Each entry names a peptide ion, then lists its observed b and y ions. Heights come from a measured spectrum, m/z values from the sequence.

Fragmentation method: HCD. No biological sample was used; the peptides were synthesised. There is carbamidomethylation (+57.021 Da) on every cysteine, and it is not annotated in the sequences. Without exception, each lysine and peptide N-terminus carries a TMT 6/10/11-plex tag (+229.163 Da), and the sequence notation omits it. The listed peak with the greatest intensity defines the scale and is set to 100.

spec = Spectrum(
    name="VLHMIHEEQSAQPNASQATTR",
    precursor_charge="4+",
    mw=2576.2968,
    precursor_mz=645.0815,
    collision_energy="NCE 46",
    moz=[175.119,276.167,290.194,329.239,355.715,363.874,377.214,406.888,412.257,442.323,448.251,449.574,473.241,478.585,480.786,545.307,576.310,577.301,579.382,609.829,663.342,673.858,710.422,717.374,734.379,823.506,848.422,945.475,960.565,1089.608,1218.650],
    intensity=[41,11,46,46,34,3,16,10,14,68,34,4,5,2,55,62,24,9,100,61,43,18,91,10,30,72,25,44,6,3,2],
    ion=["y1","y2","b3^2+","b1","b4^2+","b7^3+","y3","b8^3+","b5^2+","b2","y4","b9^3+","y9^2+","b10^3+","b6^2+","b7^2+","y5","b13^3+","b3","b8^2+","y6","b9^2+","b4","b10^2+","y7","b5","y8","y9","b6","b7","b8"]
)

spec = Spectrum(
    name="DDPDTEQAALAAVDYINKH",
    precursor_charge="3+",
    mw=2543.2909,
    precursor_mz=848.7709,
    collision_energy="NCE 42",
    moz=[156.077,257.171,314.192,345.197,370.734,452.266,460.224,513.335,557.277,627.378,672.304,740.462,773.352,902.394,903.525,1018.552,1030.453,1101.490,1117.620,1172.527,1188.657,1259.695,1285.611],
    intensity=[21,2,3,13,2,1,100,17,6,19,53,7,32,30,3,6,12,8,2,9,2,2,1],
    ion=["y1","y2^2+","y3^2+","b1","y4^2+","y5^2+","b2","y2","b3","y3","b4","y4","b5","b6","y5","y6","b7","b8","y7","b9","y8","y9","b10"]
)

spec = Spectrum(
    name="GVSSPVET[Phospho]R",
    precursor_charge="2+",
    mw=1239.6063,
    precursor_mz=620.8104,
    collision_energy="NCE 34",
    moz=[175.119,287.192,356.133,386.260,473.292,560.324,657.377,681.297,756.445,885.488],
    intensity=[90,29,5,49,26,100,5,4,78,100],
    ion=["y1","b1","y2","b2","b3","b4","b5","y5","b6","b7"]
)

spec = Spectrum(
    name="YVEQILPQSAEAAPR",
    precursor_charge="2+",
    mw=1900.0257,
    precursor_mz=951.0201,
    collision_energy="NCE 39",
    moz=[175.119,272.172,343.209,393.234,414.246,492.302,543.289,614.326,621.345,701.358,749.403,829.416,862.487,926.469,975.571,1039.553,1152.637,1200.683,1280.696,1409.738,1508.807,1726.921],
    intensity=[12,26,11,100,48,42,4,6,51,9,84,3,53,55,42,24,12,1,12,12,10,2],
    ion=["y1","y2","y3","b1","y4","b2","y5","y6","b3","y7","b4","y8","b5","y9","b6","y10","y11","b8","y12","y13","y14","b14"]
)

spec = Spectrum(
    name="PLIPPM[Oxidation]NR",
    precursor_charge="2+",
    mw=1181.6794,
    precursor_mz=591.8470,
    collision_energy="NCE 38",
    moz=[175.119,289.162,327.223,440.307,533.250,553.391,630.303,650.444,743.387,856.471],
    intensity=[18,8,2,64,2,100,16,2,2,1],
    ion=["y1","y2","b1","b2","y4","b3","y5","b4","y6","y7"]
)

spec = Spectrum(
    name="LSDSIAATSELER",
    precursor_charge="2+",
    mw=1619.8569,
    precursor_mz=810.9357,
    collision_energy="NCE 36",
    moz=[175.119,304.162,343.254,417.246,430.286,545.313,632.345,633.320,734.368,745.429,805.405,816.466,876.442,887.504,988.551,989.526,1075.583,1076.558,1191.585,1204.626,1278.617,1317.710,1446.753],
    intensity=[81,6,46,32,16,100,34,9,9,40,15,46,33,32,14,15,6,90,16,23,56,6,20],
    ion=["y1","y2","b1","y3","b2","b3","b4","y5","y6","b5","y7","b6","y8","b7","b8","y9","b9","y10","y11","b10","y12","b11","b12"]
)

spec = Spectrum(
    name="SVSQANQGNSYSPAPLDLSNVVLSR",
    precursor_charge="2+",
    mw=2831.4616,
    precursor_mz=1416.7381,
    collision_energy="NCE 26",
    moz=[175.119,262.151,317.202,375.235,416.271,474.303,503.303,573.372,631.361,702.398,774.447,816.441,887.531,944.500,1002.558,1202.596,1212.695,1365.660,1380.785,1452.692,1467.817,1620.781],
    intensity=[16,9,7,20,15,18,7,9,21,26,13,13,100,22,18,14,45,28,35,32,25,15],
    ion=["y1","y2","b1","y3","b2","y4","b3","y5","b4","b5","y7","b6","y8","b7","y9","b10","y11","b11","y13","b12","y14","b14"]
)

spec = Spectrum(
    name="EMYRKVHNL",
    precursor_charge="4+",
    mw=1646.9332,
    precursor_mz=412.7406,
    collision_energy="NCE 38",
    moz=[132.102,246.145,359.213,389.563,405.212,422.586,468.272,490.253,506.287,583.841,633.376,645.371,653.317,809.418],
    intensity=[12,5,29,44,19,74,100,17,24,4,23,4,7,2],
    ion=["y1","y2","b1","b5^3+","b4^2+","b6^3+","b7^3+","b2","b8^3+","b5^2+","b6^2+","y8^2+","b3","b4"]
)

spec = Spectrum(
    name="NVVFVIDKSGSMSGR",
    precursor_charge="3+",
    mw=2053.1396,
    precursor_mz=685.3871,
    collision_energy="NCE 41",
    moz=[175.119,232.140,319.172,344.213,443.282,450.213,519.782,542.350,577.295,594.266,633.837,681.298,683.372,687.431,689.418,730.948,756.906,759.458,788.487,802.974,806.440,855.974,868.495,901.571,940.521,1016.598,1038.556,1153.583,1266.667],
    intensity=[80,9,6,100,100,8,78,88,7,13,9,23,7,5,66,5,19,4,28,8,19,6,3,7,9,17,12,7,9],
    ion=["y1","y2","y3","b1","b2","y4","y8^2+","b3","y9^2+","y6","y10^2+","y7","y11^2+","b8^2+","b4","b9^2+","y12^2+","b10^2+","b5","b11^2+","y13^2+","y14^2+","b12^2+","b6","b14^2+","b7","y8","y9","y10"]
)

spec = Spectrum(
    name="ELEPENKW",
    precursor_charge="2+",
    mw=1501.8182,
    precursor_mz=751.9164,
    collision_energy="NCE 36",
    moz=[359.213,472.297,562.355,601.339,649.871,676.398,698.392,805.441,827.435,902.493,941.478,1031.536,1144.620],
    intensity=[76,42,20,99,11,23,12,5,16,100,13,13,21],
    ion=["b1","b2","y2","b3","b7^2+","y3","b4","y4","b5","y5","b6","y6","y7"]
)

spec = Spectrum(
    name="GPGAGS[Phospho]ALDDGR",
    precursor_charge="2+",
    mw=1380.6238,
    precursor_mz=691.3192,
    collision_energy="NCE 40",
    moz=[175.119,232.140,287.192,347.167,441.266,462.194,512.303,569.324,575.278,646.315],
    intensity=[34,100,22,42,6,4,12,8,2,6],
    ion=["y1","y2","b1","y3","b3","y4","b4","b5","y5","y6"]
)